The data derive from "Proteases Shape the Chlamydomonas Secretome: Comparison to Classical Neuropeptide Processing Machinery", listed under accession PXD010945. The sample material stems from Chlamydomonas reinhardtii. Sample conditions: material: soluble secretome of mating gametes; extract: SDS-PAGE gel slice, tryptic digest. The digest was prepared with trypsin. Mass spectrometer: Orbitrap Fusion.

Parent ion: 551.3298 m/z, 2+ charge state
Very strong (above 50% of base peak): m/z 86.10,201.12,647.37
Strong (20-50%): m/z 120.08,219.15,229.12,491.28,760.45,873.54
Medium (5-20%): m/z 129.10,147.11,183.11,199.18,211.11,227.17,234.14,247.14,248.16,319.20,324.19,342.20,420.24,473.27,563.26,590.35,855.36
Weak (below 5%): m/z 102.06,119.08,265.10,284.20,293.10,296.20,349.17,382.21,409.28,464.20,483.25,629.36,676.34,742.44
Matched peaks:
y1 147.11
y2 248.16
y3 319.20
y4 420.24
y5 491.28
y6 590.35
y7 647.37
y7(2+) 324.19
y8 760.45
y9 873.54
b2 229.12
b3 342.20
y1-H2O 129.10
y5-H2O 473.27
y7-H2O 629.36
y8-H2O 742.44
b2-H2O 211.11
a1 102.06
a2 201.12
internal LL-CO 199.18
internal LL 227.17
internal LLG 284.20
Imm-L/I 86.10
Best candidate: EVLLGVATATK
P(correct): 99%
Mods: none; Molecular formula: C49H88N12O16; Error: +0.8 ppm; Matched intensity: 79%; Backbone bonds with an ion: 9 of 10; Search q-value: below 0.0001; Species: Chlamydomonas reinhardtii